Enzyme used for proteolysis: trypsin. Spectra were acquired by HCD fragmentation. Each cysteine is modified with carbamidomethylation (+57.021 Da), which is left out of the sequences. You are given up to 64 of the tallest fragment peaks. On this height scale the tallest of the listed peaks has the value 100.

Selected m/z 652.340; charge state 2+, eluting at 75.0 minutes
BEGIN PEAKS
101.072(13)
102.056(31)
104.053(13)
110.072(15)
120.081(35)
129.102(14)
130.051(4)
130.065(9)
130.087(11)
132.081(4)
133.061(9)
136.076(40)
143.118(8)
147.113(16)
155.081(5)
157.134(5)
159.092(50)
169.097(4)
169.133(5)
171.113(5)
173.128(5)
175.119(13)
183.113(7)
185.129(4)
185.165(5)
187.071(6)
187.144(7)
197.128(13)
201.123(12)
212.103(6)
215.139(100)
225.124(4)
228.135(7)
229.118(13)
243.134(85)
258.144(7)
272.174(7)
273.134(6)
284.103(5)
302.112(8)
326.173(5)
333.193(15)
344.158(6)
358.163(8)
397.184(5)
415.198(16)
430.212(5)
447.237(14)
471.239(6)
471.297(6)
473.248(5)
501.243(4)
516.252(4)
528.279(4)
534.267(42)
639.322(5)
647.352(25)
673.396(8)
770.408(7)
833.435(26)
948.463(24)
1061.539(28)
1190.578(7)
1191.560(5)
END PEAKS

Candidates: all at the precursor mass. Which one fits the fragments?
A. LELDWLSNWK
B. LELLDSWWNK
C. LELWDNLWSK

LELDWLSNWK, listed as A. b and y ions that find a matching peak: 12 for A, 6 for B and 6 for C.

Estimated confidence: almost certain
Explained peaks: {"102.056": "immonium E", "129.102": "y1-H2O+", "130.087": "y1-NH3+", "147.113": "y1+", "159.092": "immonium W", "173.128": "internal LS-CO", "183.113": "internal LS-H2O", "201.123": "internal LS", "215.139": "a2+", "225.124": "b2-H2O+", "229.118": "internal LD", "243.134": "b2+", "302.112": "internal DW", "333.193": "y2+", "358.163": "internal ELD", "415.198": "internal LDW", "430.212": "y3-NH3+", "447.237": "y3+", "471.239": "b4+", "501.243": "internal WLSN", "516.252": "y4-H2O+", "528.279": "internal LDWL", "534.267": "y4+", "639.322": "b5-H2O+", "647.352": "y5+", "770.408": "b6+", "833.435": "y6+", "948.463": "y7+", "1061.539": "y8+", "1190.578": "y9+"}